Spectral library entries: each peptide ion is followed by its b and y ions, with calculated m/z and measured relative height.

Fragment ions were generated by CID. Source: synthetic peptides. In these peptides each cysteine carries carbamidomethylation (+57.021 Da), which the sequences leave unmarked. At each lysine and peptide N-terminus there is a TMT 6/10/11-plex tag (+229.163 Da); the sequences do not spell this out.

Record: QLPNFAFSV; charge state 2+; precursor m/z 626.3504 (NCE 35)
568.366	100 = b3
900.514	37 = b6
1047.583	31 = b7
829.477	12 = b5
352.187	10 = y3
205.118	9 = y2
471.313	9 = b2
781.388	7 = y7
682.409	5 = b4
423.224	4 = y4
570.292	3 = y5
358.229	1 = b1

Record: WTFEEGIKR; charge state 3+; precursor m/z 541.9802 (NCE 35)
351.745	100 = y4^2+
416.250	88 = b1
725.411	62 = b8^2+
793.408	46 = b4
604.845	31 = y8^2+
922.451	26 = b5
664.366	12 = b3
517.297	11 = b2
175.119	7 = y1
979.472	7 = b6
554.322	5 = y7^2+
532.377	4 = y2
702.482	3 = y4
480.787	2 = y6^2+
323.234	1 = y3^2+
831.525	1 = y5
1092.556	1 = b7

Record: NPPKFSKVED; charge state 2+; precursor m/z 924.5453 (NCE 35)
752.942	100 = y9^2+
743.971	29 = b7^2+
858.027	29 = b9^2+
1504.878	19 = y9
793.505	11 = b8^2+
344.213	10 = b1
704.416	6 = y8^2+
806.446	4 = y5
895.577	4 = b4
953.514	4 = y6
655.890	3 = y7^2+
719.414	3 = y4
1042.645	3 = b5
1407.825	3 = y8
1310.772	2 = y7
1486.935	2 = b7
441.266	1 = b2
538.319	1 = b3
1129.677	1 = b6